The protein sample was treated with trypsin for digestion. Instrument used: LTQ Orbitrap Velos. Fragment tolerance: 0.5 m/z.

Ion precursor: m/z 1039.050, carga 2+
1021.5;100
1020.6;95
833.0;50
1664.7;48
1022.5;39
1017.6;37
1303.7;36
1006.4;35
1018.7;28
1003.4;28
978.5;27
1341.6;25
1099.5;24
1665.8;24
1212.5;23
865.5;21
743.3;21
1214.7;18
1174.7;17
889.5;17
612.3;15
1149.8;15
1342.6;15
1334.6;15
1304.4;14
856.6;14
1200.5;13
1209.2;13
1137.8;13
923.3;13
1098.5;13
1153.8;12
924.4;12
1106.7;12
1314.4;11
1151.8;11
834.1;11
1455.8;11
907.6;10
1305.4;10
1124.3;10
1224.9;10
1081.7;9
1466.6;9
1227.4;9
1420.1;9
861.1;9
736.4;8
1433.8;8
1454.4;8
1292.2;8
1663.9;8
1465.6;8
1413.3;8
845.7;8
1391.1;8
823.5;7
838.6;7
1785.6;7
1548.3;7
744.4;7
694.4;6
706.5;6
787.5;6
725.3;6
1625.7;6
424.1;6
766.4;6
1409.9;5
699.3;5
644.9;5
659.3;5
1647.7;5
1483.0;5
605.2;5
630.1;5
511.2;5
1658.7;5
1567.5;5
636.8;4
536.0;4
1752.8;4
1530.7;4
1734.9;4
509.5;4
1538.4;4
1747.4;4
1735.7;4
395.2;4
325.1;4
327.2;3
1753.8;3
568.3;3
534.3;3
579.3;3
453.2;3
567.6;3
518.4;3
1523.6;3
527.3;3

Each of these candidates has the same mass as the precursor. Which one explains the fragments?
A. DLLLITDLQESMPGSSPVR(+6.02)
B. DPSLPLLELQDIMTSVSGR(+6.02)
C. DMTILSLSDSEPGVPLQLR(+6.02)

Option B.

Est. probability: 98%
Ion assignments: 325.1 (y(3) +SGR(+6.02)), 424.1 (y(4) +V), 511.2 (y(5) +S), 612.3 (y(6) +T), 743.3 (y(7) +M), 856.6 (y(8) +I), 1099.5 (y(10) +QD), 1212.5 (y(11) +L), 1341.6 (y(12) +E), 1664.7 (y(15) +PLL), 833.0 (y(15)++), 889.5 (y(16)++ +L), 736.4 (b(7)), 865.5 (b(8) +E), 978.5 (b(9) +L), 1334.6 (b(12) +QDI), 1465.6 (b(13) +M), 1752.8 (b(16) +TSV), 725.3 (y(7)-H2O), 1647.7 (y(15)-NH3), 395.2 (b(4)-H2O), 605.2 (b(6)-H2O), 1734.9 (b(16)-H2O), 744.4 (y(7) 13C), 1342.6 (y(12) 13C), 1665.8 (y(15) 13C), 1753.8 (b(16) 13C)